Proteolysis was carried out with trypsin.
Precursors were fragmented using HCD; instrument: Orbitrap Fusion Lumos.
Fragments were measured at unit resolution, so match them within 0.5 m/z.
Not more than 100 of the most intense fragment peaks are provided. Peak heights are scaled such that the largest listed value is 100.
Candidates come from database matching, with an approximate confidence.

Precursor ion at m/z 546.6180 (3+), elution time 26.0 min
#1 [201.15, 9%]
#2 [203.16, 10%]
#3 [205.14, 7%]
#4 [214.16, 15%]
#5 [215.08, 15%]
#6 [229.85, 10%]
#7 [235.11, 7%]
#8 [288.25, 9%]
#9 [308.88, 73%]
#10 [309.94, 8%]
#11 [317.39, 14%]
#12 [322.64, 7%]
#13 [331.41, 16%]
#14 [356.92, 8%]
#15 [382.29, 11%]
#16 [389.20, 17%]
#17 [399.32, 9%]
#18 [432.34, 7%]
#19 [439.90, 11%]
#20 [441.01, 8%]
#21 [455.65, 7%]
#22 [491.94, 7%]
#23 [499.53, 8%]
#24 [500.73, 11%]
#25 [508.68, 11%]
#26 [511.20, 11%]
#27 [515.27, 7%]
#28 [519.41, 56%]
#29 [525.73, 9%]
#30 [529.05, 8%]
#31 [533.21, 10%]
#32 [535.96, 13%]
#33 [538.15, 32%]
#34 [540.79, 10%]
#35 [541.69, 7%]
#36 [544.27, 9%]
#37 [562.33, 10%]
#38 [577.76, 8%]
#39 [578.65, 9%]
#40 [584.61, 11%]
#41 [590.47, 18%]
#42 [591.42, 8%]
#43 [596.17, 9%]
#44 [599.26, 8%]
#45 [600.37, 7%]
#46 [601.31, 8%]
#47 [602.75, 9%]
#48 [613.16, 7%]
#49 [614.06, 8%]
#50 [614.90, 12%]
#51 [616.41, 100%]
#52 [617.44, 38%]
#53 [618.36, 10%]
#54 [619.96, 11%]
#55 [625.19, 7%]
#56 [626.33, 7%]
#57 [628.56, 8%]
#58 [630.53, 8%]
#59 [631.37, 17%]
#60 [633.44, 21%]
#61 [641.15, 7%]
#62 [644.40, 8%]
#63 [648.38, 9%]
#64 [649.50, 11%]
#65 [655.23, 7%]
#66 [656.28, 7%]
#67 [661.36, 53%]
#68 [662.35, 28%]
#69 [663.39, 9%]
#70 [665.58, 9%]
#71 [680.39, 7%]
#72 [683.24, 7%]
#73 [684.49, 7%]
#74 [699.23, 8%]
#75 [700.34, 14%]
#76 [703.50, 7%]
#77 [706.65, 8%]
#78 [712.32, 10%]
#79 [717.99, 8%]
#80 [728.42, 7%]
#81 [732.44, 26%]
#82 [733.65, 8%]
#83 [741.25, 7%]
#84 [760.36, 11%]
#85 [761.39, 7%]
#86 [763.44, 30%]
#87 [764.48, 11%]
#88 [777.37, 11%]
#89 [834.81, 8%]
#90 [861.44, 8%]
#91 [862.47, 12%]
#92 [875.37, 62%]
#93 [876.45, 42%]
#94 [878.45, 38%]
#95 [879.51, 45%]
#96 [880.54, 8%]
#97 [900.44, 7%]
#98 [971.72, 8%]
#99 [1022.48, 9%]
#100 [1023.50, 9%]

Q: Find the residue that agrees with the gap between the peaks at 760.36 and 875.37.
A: Observed 115.01, residue mass 115.03, matched to aspartate (D).

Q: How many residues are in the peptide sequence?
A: A total of 16 residues.

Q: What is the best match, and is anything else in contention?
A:
- GRGTFAAVDFPSGSLR 99%

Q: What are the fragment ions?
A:
616.41,y6
308.88,y6²⁺
875.37,b9
519.41,y5
661.36,b7
876.45,b9 13C
878.45,y8
617.44,y6 13C
763.44,y7
662.35,b7 13C
732.44,b15²⁺
331.41,b7²⁺
214.16,b2
764.48,y7 13C
760.36,b8
439.90,y8²⁺
562.33,a6
540.79,prec-H2O³⁺
1022.48,b10
288.25,y2
861.44,y8-NH3
644.40,b7-NH3
432.34,y4
761.39,b8 13C

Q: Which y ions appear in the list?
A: y2, y4, y5, y6, y7 and y8.

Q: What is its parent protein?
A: Probable 4-aminobutyrate aminotransferase, mitochondrial (gta-1, Q21217), residues 419 to 434.

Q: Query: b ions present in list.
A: b2, b7, b8, b9, b10 and b15.

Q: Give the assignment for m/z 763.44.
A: The peak at m/z 763.44 is y7: the last 7 residues (FPSGSLR), charge 1+.